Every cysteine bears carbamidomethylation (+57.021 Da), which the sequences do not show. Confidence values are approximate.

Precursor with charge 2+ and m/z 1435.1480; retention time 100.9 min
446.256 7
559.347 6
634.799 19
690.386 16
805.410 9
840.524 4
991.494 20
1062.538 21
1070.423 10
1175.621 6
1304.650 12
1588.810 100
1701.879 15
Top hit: S(+79.97)LQENEEEEIGNLELAWDMLDLAK - fairly high
Molecular formula: C120H190N29O48PS
Calculated mass: 2868.2776 Da
Precursor mass error: +1.3 ppm
Matched intensity: 91%
Source protein: Nuclear autoantigenic sperm protein (NASP, P49321)
Location: 503-526
Taxon: Homo sapiens
Peak annotations: 446.26 (y4), 559.35 (y5), 690.39 (y6), 805.41 (y7), 991.49 (y8), 1062.54 (y9), 1070.42 (b9-H3PO4), 1175.62 (y10), 1304.65 (y11), 1588.81 (y14), 1701.88 (y15)

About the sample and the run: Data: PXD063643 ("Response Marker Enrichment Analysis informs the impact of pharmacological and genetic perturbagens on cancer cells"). The origin of the sample is Homo sapiens. This study builds and validates an enrichment method, Response Marker Enrichment Analysis, for inferring the effects of drugs on cancer cells from proteomics data. In this phosphoproteomics set, three acute myeloid leukaemia cell lines (P31/FUJ, MV4-11, HL-60) were treated with cytarabine for 2, 6 or 24 hours or left as controls, in triplicate, to build compound activity marker signatures. The sample: strain: MV4-11; material: acute myeloid leukaemia cell line cells; health: acute myeloid leukaemia; extract: phosphopeptide enrichment (TiO2). Enzyme: trypsin. Analysis was carried out on Q Exactive.